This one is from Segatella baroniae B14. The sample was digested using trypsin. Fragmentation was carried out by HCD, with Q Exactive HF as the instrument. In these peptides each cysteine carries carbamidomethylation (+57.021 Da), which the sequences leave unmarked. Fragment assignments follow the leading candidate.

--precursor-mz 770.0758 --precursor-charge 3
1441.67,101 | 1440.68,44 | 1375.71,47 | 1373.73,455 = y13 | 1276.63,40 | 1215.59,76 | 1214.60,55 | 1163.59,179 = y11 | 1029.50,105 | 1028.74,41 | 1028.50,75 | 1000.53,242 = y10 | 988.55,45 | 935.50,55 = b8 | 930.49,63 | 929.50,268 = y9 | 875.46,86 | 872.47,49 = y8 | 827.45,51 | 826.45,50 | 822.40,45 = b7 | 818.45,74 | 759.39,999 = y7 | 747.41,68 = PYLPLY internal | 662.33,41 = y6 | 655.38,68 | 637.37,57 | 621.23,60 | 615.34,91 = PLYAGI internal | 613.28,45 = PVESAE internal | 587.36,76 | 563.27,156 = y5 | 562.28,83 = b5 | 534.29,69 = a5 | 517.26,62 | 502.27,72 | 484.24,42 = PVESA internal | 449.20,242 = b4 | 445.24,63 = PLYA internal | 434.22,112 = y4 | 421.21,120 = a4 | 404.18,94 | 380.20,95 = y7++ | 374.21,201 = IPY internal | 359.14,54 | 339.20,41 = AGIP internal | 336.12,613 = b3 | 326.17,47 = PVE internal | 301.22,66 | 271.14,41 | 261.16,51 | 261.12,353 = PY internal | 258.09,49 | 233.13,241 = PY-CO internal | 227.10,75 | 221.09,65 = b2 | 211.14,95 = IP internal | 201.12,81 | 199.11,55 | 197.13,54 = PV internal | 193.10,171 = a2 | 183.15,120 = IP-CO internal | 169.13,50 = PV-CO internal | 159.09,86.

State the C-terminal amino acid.
Residue: lysine (K).

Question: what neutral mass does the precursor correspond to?
With 1.00728 as the proton mass, (m/z − 1.00728) × 3 = 2307.206 Da.

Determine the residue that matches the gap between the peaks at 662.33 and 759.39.
The residue matching the gap of 97.06 is proline (P), residue mass 97.05.

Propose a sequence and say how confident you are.
#1 GYDLIPYLPLYAGIPVESAEK (confidence 0.99)

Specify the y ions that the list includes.
y4, y5, y6, y7, y8, y9, y10, y11 and y13.

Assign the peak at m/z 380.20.
m/z 380.20, ion y7++, the last 7 residues (PVESAEK), charge 2+.

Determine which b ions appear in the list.
b2, b3, b4, b5, b7 and b8.